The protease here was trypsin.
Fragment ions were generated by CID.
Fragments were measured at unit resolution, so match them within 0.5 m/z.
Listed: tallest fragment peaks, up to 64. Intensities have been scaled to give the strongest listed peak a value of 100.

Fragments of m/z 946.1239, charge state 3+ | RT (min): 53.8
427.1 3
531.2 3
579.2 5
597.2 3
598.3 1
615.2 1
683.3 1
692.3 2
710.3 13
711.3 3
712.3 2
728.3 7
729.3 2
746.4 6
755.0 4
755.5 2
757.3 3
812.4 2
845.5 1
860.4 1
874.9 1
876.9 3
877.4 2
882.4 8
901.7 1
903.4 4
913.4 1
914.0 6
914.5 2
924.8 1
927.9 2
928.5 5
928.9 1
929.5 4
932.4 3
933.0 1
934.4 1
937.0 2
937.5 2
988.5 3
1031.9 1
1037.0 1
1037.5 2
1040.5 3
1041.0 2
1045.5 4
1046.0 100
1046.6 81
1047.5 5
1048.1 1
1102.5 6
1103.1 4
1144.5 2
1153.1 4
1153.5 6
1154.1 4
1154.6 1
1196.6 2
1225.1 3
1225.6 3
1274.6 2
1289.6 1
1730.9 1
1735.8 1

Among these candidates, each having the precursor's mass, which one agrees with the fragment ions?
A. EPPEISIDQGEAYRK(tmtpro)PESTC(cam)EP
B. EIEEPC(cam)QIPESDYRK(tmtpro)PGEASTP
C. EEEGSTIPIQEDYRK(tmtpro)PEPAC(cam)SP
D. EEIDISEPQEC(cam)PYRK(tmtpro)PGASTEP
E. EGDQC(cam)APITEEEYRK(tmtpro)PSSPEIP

C (EEEGSTIPIQEDYRK(tmtpro)PEPAC(cam)SP).

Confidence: high, 99%
What each peak is: 427.1 -> b4-H2O; 531.2 -> y5; 728.3 -> b7-H2O; 729.3 -> b7-H2O isotope; 755.0 -> y10^2+; 757.3 -> y7; 812.4 -> y11^2+; 876.9 -> y12^2+; 903.4 -> y21^3+; 928.5 -> a9; 988.5 -> y14-H2O^2+; 1040.5 -> b15^2+; 1046.0 -> y15^2+; 1102.5 -> y16^2+; 1153.1 -> y17^2+; 1225.1 -> y19^2+